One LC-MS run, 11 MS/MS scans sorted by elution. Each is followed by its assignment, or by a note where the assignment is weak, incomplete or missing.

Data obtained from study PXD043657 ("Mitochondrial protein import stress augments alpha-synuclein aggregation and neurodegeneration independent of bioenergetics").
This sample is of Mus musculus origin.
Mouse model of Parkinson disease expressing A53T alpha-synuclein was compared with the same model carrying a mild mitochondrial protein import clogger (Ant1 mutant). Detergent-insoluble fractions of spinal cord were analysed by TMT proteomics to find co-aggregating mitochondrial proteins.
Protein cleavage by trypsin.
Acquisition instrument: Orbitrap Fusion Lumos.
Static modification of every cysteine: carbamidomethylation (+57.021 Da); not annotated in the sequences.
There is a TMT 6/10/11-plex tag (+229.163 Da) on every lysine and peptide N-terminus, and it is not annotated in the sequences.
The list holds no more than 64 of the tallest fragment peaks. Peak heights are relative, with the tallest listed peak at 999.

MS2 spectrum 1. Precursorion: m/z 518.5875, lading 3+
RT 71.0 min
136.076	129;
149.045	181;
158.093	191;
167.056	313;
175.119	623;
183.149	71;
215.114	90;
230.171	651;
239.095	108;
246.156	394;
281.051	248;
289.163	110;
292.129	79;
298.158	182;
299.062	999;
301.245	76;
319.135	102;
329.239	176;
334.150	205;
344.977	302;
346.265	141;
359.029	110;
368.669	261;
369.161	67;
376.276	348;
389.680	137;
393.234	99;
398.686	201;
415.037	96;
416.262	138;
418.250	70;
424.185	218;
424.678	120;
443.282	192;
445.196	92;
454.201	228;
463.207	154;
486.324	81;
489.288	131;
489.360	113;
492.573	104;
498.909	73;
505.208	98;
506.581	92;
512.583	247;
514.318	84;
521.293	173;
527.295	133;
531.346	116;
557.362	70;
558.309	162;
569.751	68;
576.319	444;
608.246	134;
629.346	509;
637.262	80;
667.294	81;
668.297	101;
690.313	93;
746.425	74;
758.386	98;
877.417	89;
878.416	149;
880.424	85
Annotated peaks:
230.171	whole tag
175.119	y1+
629.346	b4+
512.583	precursor-H2O+++
454.201	y9-H2O++
398.686	y8++
443.282	b2+
158.093	y1-NH3+
329.239	b1+
463.207	y9++
416.262	y4+
389.680	y8-H2O++
758.386	b5+
215.114	y2-NH3+
514.318	b3+
486.324	a3+
292.129	y5++
301.245	a1+
Peptide: VNADEVGGEALGR with a calcium ion in place of two protons (+37.947 Da) (unlocalised)
ID confidence: fairly confident

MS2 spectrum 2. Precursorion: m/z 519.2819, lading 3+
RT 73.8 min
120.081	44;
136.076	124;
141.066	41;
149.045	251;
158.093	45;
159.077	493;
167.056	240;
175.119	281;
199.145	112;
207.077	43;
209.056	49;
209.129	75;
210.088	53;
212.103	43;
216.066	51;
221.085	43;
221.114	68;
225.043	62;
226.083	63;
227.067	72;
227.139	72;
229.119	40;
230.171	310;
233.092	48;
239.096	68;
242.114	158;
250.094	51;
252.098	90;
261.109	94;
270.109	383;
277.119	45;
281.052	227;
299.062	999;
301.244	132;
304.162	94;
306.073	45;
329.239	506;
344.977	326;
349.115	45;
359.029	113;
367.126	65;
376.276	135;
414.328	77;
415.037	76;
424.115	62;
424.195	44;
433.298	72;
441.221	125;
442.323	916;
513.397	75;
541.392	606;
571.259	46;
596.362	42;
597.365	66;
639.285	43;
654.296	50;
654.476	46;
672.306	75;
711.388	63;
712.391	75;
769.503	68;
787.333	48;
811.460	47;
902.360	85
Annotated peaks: none made
Peptide: unassigned

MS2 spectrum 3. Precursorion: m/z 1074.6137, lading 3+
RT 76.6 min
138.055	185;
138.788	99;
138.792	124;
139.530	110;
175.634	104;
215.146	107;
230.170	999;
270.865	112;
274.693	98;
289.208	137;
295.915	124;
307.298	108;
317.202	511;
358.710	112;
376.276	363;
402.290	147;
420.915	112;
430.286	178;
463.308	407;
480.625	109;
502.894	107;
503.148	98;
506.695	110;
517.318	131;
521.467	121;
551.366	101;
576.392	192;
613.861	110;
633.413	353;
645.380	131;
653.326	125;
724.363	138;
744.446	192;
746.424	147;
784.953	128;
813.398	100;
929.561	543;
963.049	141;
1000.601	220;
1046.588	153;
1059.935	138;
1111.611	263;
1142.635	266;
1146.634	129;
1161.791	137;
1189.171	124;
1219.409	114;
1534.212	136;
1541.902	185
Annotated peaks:
230.170	whole tag
929.561	y7+
317.202	b1+
463.308	y2+
376.276	y1+
633.413	y4+
1142.635	b9-NH3+
1000.601	y8+
576.392	y3+
744.446	y5-NH3+
430.286	b2+
402.290	a2+
746.424	b5+
289.208	a1+
645.380	b4+
517.318	b3+
1146.634	b21++
784.953	b13++
Peptide: SISQTVTGRPLQAPPTSAAQAPAQGLSK as its M+1 isotope
ID confidence: fairly confident
Formula: C134[13C]8H240N38[15N]2O44
Monoisotopic mass: 3219.7981 Da
Share of listed intensity explained: 57%

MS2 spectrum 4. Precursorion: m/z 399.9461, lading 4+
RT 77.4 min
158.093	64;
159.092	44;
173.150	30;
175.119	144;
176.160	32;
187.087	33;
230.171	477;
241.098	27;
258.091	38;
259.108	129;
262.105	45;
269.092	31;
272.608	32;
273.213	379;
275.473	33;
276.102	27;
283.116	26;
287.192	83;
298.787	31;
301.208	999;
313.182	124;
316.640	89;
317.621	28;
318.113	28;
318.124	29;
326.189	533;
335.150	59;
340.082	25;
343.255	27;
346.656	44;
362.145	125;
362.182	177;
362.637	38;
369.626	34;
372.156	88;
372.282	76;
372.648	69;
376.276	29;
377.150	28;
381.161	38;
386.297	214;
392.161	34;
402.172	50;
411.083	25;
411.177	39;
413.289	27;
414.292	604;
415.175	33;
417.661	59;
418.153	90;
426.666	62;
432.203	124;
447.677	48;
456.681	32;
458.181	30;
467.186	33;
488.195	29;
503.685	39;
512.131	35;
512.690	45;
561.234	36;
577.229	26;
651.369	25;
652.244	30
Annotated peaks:
301.208	b1+
414.292	b2+
230.171	whole tag
273.213	a1+
386.297	a2+
175.119	y1+
432.203	y3+
158.093	y1-NH3+
335.150	y2+
447.677	y7-H2O++
258.091	int. PC
392.161	y6++
415.175	y3-NH3+
456.681	y7++
318.124	y2-NH3+
Peptide: ALVGDEAELPCR plus a calcium ion in place of two protons (+37.947 Da), site not determined
ID confidence: fairly confident

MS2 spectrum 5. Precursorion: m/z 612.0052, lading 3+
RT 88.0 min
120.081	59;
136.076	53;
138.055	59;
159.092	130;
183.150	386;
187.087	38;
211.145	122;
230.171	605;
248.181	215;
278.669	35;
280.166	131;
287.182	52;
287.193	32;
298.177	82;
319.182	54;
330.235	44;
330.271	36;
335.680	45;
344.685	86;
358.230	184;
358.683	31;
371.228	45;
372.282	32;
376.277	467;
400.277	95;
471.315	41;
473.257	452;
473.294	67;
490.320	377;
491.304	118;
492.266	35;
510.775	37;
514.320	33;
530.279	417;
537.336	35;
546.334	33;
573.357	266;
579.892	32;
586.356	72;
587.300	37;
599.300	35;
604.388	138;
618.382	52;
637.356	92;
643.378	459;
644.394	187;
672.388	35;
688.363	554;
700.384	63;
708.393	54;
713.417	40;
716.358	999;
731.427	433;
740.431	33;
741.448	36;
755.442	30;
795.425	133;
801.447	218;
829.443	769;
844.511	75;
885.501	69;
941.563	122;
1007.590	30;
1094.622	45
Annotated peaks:
716.358	b4+
829.443	b5+
230.171	whole tag
688.363	a4+
376.277	y1+
473.257	b2+
731.427	y5-CH4SO+
530.279	b3+
183.150	int. LP-CO
490.320	y2+
573.357	y3-CH4SO+
801.447	a5+
644.394	y4-CH4SO+
358.230	b1+
795.425	y5+
280.166	int. PIS-H2O
159.092	imm. W
941.563	y7-CH4SO+
211.145	int. LP
637.356	y3+
298.177	int. PIS
844.511	y6-CH4SO+
473.294	y2-NH3+
319.182	y3++
708.393	y4+
287.182	y3-CH4SO++
330.235	a1+
Peptide: QN[Deamidated]GWLPISAM[Oxidation]NK
ID confidence: confident
Formula: C76[13C]8H134N18[15N]2O23S
Monoisotopic mass: 1832.9861 Da
Share of listed intensity explained: 76%

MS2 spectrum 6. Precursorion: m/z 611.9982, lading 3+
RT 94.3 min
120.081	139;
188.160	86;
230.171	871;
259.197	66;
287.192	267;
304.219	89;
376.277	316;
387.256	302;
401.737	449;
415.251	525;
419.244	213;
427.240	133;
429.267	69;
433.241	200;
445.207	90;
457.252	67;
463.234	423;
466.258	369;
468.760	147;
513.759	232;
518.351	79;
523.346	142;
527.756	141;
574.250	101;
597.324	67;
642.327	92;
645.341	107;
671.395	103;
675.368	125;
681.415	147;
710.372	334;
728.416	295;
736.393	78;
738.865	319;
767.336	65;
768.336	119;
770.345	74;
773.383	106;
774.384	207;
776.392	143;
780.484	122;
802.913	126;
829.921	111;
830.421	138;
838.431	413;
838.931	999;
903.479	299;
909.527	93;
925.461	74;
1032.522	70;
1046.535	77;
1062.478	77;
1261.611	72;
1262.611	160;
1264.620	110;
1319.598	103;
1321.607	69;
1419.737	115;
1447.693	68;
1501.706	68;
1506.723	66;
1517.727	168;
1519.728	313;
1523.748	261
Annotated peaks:
230.171	whole tag
415.251	b2+
466.258	y6++
710.372	y10++
376.277	y1+
387.256	a2+
903.479	b6+
287.192	b1+
681.415	y4+
523.346	y2+
120.081	imm. F
675.368	b4+
780.484	y5+
1419.737	y10+
1046.535	y7+
457.252	y6-H2O++
259.197	a1+
Peptide: GQPYIDEVGTFK + a sodium ion in place of a proton (+21.982 Da) (site open)
ID confidence: fairly confident

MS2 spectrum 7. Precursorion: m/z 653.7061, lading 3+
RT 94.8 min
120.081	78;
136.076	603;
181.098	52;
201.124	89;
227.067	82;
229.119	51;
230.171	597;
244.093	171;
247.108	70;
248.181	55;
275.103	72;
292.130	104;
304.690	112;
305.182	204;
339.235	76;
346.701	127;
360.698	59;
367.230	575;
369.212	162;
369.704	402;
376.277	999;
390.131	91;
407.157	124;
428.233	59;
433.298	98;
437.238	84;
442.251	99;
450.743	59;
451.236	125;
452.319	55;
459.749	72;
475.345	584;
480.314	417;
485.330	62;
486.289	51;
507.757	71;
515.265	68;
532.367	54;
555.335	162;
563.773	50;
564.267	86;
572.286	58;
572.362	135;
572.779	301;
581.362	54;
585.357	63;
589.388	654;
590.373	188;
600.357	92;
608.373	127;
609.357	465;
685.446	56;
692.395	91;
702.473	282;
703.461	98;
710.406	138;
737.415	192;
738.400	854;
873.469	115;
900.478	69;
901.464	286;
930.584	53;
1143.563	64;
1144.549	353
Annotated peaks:
376.277	y1+
738.400	b4+
589.388	y3+
136.076	imm. Y
230.171	whole tag
475.345	y2+
367.230	b1+
609.357	b3+
480.314	b2+
369.704	b4++
1144.549	b7+
572.779	b7++
901.464	b5+
702.473	y4+
305.182	b3++
244.093	int. QD
710.406	a4+
572.362	y3-NH3+
451.236	b5++
407.157	int. YQD
873.469	a5+
292.130	int. YQ
201.124	int. DL-CO
564.267	b7-NH3++
339.235	a1+
515.265	b6++
360.698	b4-H2O++
685.446	y4-NH3+
452.319	a2+
581.362	a3+
930.584	y6+
229.119	int. DL
563.773	b7-H2O++
Peptide: HLQ[Deamidated]EYQDLLNVK
ID confidence: fairly confident
Competing matches: HLQEYQ[Deamidated]DLLNVK, doubtful
The peaks do not settle the modification site.
Formula: C83[13C]8H145N19[15N]2O26
Monoisotopic mass: 1958.0879 Da
Share of listed intensity explained: 77%

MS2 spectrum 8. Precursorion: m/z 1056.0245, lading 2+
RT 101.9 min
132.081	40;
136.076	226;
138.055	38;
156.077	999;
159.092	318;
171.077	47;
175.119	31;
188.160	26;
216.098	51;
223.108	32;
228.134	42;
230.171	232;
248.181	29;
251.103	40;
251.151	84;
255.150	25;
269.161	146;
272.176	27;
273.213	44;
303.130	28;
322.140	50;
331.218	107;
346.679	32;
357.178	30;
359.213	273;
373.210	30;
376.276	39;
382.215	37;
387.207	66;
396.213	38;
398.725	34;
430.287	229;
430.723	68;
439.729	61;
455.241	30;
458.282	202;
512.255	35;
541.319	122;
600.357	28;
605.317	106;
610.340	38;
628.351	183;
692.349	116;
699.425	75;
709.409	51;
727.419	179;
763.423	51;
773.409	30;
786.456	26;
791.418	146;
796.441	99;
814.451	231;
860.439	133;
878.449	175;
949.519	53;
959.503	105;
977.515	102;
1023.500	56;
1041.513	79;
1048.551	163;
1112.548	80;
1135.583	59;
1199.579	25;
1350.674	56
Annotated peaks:
156.077	y1+
159.092	imm. W
359.213	b1+
230.171	whole tag
814.451	b6-CH4SO+
430.287	a2+
136.076	imm. Y
458.282	b2+
628.351	b4-CH4SO+
727.419	b5-CH4SO+
878.449	b6+
1048.551	b8-CH4SO+
269.161	y2+
791.418	b5+
860.439	b6-H2O+
541.319	b3-CH4SO+
692.349	b4+
331.218	a1+
605.317	b3+
977.515	b7-CH4SO+
251.151	y2-H2O+
1112.548	b8+
1041.513	b7+
1135.583	b9-CH4SO+
1023.500	b7-H2O+
1350.674	b11-CH4SO+
216.098	int. TN
763.423	a5+
322.140	int. SYA
228.134	int. NL
251.103	int. SY
223.108	int. SY-CO
455.241	y3+
357.178	int. NLE
773.409	b5-H2O+
303.130	int. STN
1199.579	b9+
Peptide: EVM[Oxidation]SVSYASTNLEWLH
ID confidence: confident
Formula: C91[13C]4H144N21[15N]O30S
Monoisotopic mass: 2110.0244 Da
Share of listed intensity explained: 81%

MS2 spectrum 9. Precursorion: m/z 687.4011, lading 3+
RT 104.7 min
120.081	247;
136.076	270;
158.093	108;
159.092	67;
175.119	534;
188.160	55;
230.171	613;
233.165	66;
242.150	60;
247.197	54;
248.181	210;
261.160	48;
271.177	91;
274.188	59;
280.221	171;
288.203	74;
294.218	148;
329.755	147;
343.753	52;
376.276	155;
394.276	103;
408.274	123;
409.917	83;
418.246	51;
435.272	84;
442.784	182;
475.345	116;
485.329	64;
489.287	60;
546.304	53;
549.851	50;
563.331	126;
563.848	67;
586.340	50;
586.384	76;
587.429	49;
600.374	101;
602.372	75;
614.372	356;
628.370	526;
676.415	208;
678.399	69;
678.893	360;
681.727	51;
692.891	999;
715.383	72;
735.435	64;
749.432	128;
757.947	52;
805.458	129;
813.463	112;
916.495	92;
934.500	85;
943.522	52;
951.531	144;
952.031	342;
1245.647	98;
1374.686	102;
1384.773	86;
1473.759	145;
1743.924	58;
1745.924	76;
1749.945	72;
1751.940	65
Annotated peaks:
692.891	b8++
230.171	whole tag
175.119	y1+
628.370	b7++
120.081	imm. F
676.415	y5+
442.784	b4++
294.218	b1++
1473.759	y12+
805.458	y6+
749.432	b9++
563.331	y4+
408.274	b3++
813.463	b10++
158.093	y1-NH3+
1374.686	y11+
1245.647	y10+
916.495	y7-H2O+
271.177	y2-NH3+
1384.773	b8+
934.500	y7+
435.272	y3+
288.203	y2+
563.848	b6++
233.165	int. FL-CO
242.150	int. IQ
546.304	y4-NH3+
343.753	b2++
418.246	y3-NH3+
681.727	precursor-NH3+++
587.429	b1+
261.160	int. FL
Peptide: KVES[Dehydrated]LEEEIQFLR
ID confidence: fairly confident
Formula: C88[13C]8H156N20[15N]2O27
Monoisotopic mass: 2059.1719 Da
Share of listed intensity explained: 60%

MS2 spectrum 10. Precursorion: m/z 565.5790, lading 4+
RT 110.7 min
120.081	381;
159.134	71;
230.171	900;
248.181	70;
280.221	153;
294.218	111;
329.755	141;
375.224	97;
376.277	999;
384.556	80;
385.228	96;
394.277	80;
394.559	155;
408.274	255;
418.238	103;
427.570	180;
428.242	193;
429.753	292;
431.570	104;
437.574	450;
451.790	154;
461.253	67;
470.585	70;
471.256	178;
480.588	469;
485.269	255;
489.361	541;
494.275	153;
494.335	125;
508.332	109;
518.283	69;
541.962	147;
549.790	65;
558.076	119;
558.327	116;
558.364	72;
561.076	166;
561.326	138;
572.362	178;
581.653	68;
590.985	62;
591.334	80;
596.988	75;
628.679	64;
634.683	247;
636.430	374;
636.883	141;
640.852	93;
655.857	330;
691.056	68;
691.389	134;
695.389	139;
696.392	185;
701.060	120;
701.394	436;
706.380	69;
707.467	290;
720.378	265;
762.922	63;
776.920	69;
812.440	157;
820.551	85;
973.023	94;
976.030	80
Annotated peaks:
376.277	y1+
230.171	whole tag
489.361	y2+
120.081	imm. F
636.430	y3+
707.467	y4+
720.378	b8++
485.269	y6-H2O++
408.274	b3++
572.362	b6++
561.076	precursor-H2O++++
812.440	b10++
451.790	b4++
494.275	y6++
636.883	b7++
561.326	precursor-NH3++++
294.218	b1++
508.332	b5++
820.551	y5+
776.920	b9++
549.790	y7-H2O++
Peptide: KVESLQEEIAFLK and a calcium ion in place of two protons (+37.947 Da), position not fixed by the fragments
ID confidence: fairly confident

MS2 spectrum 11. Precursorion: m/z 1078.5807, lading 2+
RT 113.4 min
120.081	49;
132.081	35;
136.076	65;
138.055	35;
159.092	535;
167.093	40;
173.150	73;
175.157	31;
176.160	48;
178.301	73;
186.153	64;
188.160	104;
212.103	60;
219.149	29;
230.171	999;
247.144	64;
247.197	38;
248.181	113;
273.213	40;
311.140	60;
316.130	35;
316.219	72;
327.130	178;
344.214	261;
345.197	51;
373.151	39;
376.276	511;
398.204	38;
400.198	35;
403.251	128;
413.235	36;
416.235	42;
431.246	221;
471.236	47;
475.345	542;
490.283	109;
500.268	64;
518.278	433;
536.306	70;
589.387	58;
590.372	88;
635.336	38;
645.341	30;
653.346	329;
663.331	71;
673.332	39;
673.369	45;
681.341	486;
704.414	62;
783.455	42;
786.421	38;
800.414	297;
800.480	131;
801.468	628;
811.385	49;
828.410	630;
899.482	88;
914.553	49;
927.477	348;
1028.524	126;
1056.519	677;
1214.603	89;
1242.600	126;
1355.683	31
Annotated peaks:
230.171	whole tag
1056.519	b7+
828.410	b5+
801.468	y5+
475.345	y2+
159.092	imm. W
376.276	y1+
681.341	b4+
518.278	b3+
927.477	b6+
653.346	a4+
800.414	a5+
344.214	b1+
431.246	b2+
327.130	int. PNN[Deamidated]
403.251	a2+
1242.600	b8+
1028.524	a7+
490.283	a3+
1214.603	a8+
590.372	y3+
899.482	a6+
316.219	a1+
663.331	b4-H2O+
136.076	imm. Y
247.144	int. FV
500.268	b3-H2O+
704.414	y4+
212.103	int. PN
311.140	int. YF
914.553	y6+
811.385	b5-NH3+
120.081	imm. F
413.235	b2-H2O+
316.130	int. EW
1355.683	b9+
219.149	int. FV-CO
Peptide: NSSYFVEWIPNN[Deamidated]VK
ID confidence: leaning
Competing matches: NSSYFVEWIPN[Deamidated]NVK, doubtful
The peaks do not settle the modification site.